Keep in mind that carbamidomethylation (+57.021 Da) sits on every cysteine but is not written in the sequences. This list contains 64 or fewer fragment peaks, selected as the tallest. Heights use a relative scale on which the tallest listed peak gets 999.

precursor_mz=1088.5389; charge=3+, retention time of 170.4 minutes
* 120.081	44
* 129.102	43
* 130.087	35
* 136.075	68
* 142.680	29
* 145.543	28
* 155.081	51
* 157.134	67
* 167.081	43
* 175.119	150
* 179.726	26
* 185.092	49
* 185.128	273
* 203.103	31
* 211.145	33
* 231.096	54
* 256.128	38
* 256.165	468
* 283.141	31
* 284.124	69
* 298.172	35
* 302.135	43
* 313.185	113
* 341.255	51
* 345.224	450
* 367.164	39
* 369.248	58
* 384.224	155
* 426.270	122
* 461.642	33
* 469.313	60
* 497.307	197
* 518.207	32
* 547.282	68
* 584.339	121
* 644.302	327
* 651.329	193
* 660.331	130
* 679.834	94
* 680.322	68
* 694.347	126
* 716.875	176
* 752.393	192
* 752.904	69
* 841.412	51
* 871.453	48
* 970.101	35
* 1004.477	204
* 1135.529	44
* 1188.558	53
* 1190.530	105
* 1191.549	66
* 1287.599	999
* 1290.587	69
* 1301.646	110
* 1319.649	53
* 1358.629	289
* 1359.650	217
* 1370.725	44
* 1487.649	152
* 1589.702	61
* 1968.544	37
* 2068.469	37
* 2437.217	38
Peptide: ALALGASTVM(+15.99)MGSLLAATTEAPGEYFFSDGIR 0.60; ALALGASTVMM(+15.99)GSLLAATTEAPGEYFFSDGIR 0.40
The fragments leave the site open.
Source protein: Inosine-5'-monophosphate dehydrogenase 2 (IMPDH2, P12268)
Taxon: Homo sapiens
Measured neutral mass: 3262.595 Da
Marked peaks for the leading candidate: y1 at 175.119, y3 at 345.224, y5 at 547.282, y6 at 694.347, y7 at 841.412, y8 at 1004.477, y10 at 1190.530, y11 at 1287.599, y11(2+) at 644.302, y12 at 1358.629, b2 at 185.128, b3 at 256.165, b4 at 369.248, b5 at 426.270, b6 at 497.307, b7 at 584.339, b14 at 1319.649, b13-H2O at 1188.558, b14-H2O at 1301.646, a2 at 157.134, a4 at 341.255, a6 at 469.313, int PG at 155.081, int TT-H2O at 185.092, int TT at 203.103, int TE at 231.096, int PGE at 284.124, int TEA at 302.135, int ALGA at 313.185, F immonium at 120.081, Y immonium at 136.075

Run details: The sample originates from Homo sapiens. Digestion of the proteins employed trypsin. Fragmentation type: HCD.